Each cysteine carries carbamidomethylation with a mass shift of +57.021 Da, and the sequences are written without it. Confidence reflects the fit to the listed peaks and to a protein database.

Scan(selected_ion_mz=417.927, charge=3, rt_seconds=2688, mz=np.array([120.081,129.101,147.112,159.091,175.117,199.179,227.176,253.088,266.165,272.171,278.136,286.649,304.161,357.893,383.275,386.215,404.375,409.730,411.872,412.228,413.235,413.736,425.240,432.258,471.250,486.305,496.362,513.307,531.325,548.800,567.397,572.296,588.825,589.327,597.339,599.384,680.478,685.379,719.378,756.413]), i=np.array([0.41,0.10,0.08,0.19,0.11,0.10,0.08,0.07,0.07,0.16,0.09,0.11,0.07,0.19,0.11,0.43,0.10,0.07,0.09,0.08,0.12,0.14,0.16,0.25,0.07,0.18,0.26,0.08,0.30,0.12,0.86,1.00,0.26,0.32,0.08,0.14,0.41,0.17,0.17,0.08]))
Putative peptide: RILLALWNPR
Match probability: 0.99
Alternative assignments: none found
Molecular formula: C59H98N18O12
Calculated mass: 1250.7612 Da
Intensity explained: 53%
Stretches of unproven order: R1-L3
What each peak is: {"y1+": 175.12, "y2+": 272.17, "y3+": 386.22, "y4+": 572.30, "y4++": 286.65, "y5+": 685.38, "y6+": 756.41, "b3+": 383.28, "b4+": 496.36, "b5+": 567.40, "b6+": 680.48, "y4-NH3++": 278.14, "int IL-CO": 199.18, "int IL": 227.18, "Imm-W": 159.09}

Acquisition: The sample: run type: standard. Fragmentation was carried out by HCD. No biological sample was used; the peptides were synthesised.